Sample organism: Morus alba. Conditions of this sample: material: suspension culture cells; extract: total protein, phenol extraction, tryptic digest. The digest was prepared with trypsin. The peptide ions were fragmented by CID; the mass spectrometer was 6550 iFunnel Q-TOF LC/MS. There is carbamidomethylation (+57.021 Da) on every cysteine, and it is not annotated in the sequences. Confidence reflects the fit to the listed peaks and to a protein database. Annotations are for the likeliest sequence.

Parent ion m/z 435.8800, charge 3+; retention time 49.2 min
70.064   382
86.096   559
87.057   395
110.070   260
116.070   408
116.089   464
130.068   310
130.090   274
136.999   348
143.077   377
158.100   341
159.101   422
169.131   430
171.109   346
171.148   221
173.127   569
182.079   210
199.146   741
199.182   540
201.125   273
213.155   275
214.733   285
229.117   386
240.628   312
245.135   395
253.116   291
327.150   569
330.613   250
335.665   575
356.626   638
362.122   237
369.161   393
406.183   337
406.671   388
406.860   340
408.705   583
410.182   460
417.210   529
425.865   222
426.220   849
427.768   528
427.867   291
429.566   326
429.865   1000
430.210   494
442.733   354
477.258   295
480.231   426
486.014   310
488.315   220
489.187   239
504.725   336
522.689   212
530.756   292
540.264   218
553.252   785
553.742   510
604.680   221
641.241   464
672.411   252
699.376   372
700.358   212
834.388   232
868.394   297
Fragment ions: none
Assignment: none found
Measured neutral mass: 1304.618 Da